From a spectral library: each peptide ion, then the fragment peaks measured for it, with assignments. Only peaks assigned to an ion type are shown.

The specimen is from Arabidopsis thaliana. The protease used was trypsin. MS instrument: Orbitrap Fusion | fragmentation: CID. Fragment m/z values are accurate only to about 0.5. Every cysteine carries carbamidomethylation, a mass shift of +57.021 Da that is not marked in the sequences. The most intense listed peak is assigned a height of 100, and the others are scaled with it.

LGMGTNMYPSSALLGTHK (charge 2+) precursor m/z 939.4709
```
555.50 8.8% y5
574.37 6.0% b6
851.39 14.1% b8-17
854.38 22.7% y16^2+
882.91 100.0% y17^2+
896.59 5.2% y9-17
913.39 17.0% y9
914.38 5.3% y9 13C
930.46 14.5% precursor-18^2+
1010.70 65.7% y10
1173.71 34.5% y11
1174.67 9.0% y11 13C
1418.96 12.3% y13 or b14-18
```
Estimated probability: 99%

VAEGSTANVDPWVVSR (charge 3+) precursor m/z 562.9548
```
372.30 100.0% y6^2+
415.38 19.2% b9^2+
444.25 11.2% b5
460.46 25.7% y4
473.14 16.6% b10^2+
536.58 41.2% y9^2+
545.47 67.2% b6
616.48 9.6% b7
713.63 16.6% b14^2+
730.47 12.2% b8
743.32 38.2% y6
759.04 13.2% y14^2+
858.59 45.8% y7
944.58 36.9% b10
945.58 11.5% b10 13C
```
Estimated probability: 99%

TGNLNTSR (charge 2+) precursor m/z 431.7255
```
262.18 10.5% y2
273.22 9.4% b3
352.63 12.5% y6^2+
363.29 5.2% y3
386.21 12.2% b4
387.31 4.6% b4 13C
422.88 100.0% precursor-18^2+
477.25 26.9% y4
478.22 7.3% y4 13C
584.25 4.5% b6-17
590.28 34.5% y5
591.34 8.5% y5 13C
601.28 4.1% b6
704.42 17.6% y6
```
Estimated probability: 99%

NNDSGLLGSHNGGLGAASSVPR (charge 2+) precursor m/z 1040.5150
```
327.14 23.4% b3-17
471.37 43.0% b5-17
744.63 100.0% y8
857.53 18.2% y9
858.70 29.3% b9
914.85 15.8% y10
926.63 39.5% y20^2+
995.47 20.8% b10
1085.78 46.6% y12
1149.74 26.1% b12-17
1206.67 48.7% b13-17
1222.91 24.4% y13
1223.66 89.5% b13
1366.79 43.4% y15
1592.95 21.4% y17
```
Estimated probability: 99%

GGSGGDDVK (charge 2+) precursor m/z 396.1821
```
246.21 2.8% y2
330.22 3.7% y7-18^2+
339.23 6.6% y7^2+
387.22 100.0% precursor-18^2+
```
Estimated probability: 99%